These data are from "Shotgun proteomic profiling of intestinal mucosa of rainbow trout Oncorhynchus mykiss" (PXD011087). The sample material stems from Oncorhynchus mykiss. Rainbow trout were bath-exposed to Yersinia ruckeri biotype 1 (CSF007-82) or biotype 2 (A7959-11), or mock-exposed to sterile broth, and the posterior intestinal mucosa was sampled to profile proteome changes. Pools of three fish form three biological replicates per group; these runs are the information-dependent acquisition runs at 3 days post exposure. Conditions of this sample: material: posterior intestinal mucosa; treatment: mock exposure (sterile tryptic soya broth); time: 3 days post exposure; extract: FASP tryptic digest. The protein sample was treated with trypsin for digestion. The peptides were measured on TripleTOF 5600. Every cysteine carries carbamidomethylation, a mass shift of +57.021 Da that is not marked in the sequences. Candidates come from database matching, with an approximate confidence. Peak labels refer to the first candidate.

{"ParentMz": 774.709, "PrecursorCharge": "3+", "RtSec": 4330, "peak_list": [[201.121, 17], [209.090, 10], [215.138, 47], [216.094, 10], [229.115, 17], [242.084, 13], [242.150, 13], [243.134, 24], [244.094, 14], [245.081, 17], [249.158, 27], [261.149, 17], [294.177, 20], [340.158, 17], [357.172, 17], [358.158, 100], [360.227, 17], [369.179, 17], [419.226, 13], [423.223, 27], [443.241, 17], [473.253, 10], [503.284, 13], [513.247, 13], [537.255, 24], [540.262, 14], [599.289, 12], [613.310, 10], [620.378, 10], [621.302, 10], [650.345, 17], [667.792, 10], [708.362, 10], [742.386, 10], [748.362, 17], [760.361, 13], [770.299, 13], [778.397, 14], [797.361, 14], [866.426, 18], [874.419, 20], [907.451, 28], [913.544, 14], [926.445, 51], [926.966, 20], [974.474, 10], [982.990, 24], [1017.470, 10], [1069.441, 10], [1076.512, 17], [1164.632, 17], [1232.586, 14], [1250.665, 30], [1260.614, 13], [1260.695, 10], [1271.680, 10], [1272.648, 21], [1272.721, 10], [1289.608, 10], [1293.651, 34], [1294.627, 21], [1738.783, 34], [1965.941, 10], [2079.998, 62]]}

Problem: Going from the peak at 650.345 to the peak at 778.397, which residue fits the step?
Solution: The spacing comes out at 128.052. That corresponds to glutamine (Q), residue mass 128.059.

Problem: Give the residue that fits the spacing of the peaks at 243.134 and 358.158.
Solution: The distance between the peaks is 115.024, which fits the residue mass of aspartate (D), 115.027.

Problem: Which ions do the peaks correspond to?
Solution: y2 +FK = 294.177, y3 +E = 423.223, y5 +LN = 650.345, y6 +Q = 778.397, y7 +E = 907.451, y10 +EEK = 1293.651, y12++ +AM = 748.362, y14 +QD = 1738.783, y15++ +L = 926.445, y16++ +L = 982.990, y17 +D = 2079.998, b2 +LE = 243.134, b3 +D = 358.158, y13-NH3++ = 797.361, y16-NH3++ = 974.474, a2 = 215.138, int LQ = 242.150, int QD = 244.094

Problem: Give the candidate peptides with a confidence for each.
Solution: LEDLLQDAMEEKEQLNEFK, almost certain

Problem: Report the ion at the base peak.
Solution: The peak at m/z 358.158 belongs to b3, i.e. the first 3 residues (LED), charge 1+.

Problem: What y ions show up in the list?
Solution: y2, y3, y5, y6, y7, y10, y12, y14, y15, y16 and y17.

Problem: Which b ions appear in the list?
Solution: b2 and b3.